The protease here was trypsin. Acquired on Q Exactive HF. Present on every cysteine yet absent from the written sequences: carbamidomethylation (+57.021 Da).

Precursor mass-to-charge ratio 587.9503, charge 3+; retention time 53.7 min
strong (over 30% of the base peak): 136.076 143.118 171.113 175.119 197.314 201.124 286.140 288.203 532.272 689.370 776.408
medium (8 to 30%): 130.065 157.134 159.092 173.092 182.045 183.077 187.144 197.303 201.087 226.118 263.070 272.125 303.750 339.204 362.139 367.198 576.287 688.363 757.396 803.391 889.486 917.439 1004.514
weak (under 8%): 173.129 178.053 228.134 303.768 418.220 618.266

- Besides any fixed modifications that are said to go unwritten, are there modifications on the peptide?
  Yes, the following: oxidation on M7.

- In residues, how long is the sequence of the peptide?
  Residue count: 16.

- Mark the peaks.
  y1 +R (175.119); y2 +L (288.203); y4 +ED (532.272); y6 +GV (688.363); y7 +D (803.391); y8 +N (917.439); b2 +EA (201.087); b3 +A (272.125); b2-H2O (183.077); b4-H2O (367.198); a2 (173.092); VDM(+15.99) internal (362.139)

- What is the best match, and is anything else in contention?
  EAALVDM(+15.99)VNDGVEDLR - firm, 99%
Probably mixed in: VADISLASWGR (2+, m/z 587.82): b2 (171.113); b3 (286.140); y3 (418.220); y5 (576.287); y6 (689.370); y7 (776.408); y8 (889.486); y9 (1004.514)